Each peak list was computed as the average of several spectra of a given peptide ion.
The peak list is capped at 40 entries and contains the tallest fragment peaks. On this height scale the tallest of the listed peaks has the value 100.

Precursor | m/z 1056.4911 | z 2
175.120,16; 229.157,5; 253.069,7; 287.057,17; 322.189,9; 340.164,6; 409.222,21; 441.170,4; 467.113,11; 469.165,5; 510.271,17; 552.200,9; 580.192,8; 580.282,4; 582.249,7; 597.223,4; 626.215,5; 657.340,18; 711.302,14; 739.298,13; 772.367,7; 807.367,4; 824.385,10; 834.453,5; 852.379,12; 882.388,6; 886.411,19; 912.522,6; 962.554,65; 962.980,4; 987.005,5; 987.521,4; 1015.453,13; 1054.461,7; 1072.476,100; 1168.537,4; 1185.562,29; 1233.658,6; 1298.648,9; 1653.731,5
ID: M(ox)HRAAQCLLGENDFTSFR
Posterior probability: 0.95
Matched intensity: 52% | Species: Escherichia coli
Assigned peaks:
m/z 175.12: y(1)
m/z 322.19: y(2)
m/z 409.22: y(3)
m/z 510.27: y(4)
m/z 657.34: y(5)
m/z 772.37: y(6)
m/z 886.41: y(7)
m/z 1015.45: y(8)
m/z 1054.46: y(9)-H2O
m/z 1072.48: y(9)
m/z 1168.54: y(10)-NH3
m/z 1185.56: y(10)
m/z 1298.65: y(11)

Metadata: Organism(s): Escherichia coli. The method of fragmentation was HCD.